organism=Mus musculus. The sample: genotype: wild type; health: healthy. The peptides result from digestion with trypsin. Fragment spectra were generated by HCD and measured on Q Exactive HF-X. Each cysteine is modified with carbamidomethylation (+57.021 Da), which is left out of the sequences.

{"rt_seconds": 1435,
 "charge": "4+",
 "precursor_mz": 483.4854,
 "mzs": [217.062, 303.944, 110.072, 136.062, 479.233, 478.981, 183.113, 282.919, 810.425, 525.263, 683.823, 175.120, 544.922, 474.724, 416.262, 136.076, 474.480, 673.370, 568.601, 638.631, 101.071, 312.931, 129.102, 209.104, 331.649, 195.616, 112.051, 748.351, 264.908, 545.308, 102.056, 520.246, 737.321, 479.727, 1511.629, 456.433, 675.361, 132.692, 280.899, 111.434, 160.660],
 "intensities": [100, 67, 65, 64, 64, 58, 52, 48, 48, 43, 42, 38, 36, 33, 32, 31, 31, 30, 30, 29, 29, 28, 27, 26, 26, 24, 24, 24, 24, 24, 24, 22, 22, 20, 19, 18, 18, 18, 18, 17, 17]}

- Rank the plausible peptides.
  QVAHEDGQQQHQEQLR (99%)

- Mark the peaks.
  175.12: y1+
416.26: y3+
545.31: y4+
673.37: y5+
810.43: y6+
683.82: y11++
748.35: y12++
544.92: y13+++
568.60: y14+++
737.32: b7+
525.26: y8-NH3++
331.65: b6-H2O++
101.07: a1+
478.98: parent-H2O++++
479.23: parent-NH3++++
209.10: AH internal
102.06: imm E
110.07: imm H

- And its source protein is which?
  Golgi integral membrane protein 4 (Golim4, Q8BXA1), residues 425 to 440.

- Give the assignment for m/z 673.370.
  m/z 673.370 is identified as y5+, representing the last 5 residues (QEQLR), charge 1+.